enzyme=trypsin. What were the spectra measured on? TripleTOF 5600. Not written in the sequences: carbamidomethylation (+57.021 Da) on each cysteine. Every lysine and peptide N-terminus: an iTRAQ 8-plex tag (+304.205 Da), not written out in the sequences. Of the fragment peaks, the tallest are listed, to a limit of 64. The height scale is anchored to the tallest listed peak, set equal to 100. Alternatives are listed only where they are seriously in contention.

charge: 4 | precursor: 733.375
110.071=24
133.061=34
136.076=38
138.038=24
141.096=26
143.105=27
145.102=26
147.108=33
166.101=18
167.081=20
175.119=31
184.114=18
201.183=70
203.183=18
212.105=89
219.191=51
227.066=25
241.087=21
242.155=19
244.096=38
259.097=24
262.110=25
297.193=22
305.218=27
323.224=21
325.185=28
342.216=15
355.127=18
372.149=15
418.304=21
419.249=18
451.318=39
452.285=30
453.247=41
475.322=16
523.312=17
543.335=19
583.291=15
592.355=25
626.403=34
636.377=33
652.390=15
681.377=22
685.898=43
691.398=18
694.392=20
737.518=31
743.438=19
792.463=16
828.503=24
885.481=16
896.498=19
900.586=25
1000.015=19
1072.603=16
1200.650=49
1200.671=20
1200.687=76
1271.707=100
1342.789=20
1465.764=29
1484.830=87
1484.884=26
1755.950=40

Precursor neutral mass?
2929.471 Da, found by subtracting 1.00728 from the m/z and multiplying the difference by 4.

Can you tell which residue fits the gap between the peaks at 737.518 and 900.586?
Between the peaks lies a gap of 163.068, matching tyrosine (Y), for which the residue mass is 163.063.

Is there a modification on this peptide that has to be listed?
None.

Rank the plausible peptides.
KYGQDAVNVGDEGGFAPNIQEN (99%)

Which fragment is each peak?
{"1271.707": "b6", "1484.830": "b8", "1200.687": "b5", "685.898": "b7++", "453.247": "int. PNIQ", "1755.950": "b11", "136.076": "Imm-Y", "244.096": "y2-H2O", "133.061": "y1", "737.518": "b1", "325.185": "int. PNI", "900.586": "b2", "1000.015": "b14++", "543.335": "b4++", "792.463": "b9++", "372.149": "y3-H2O"}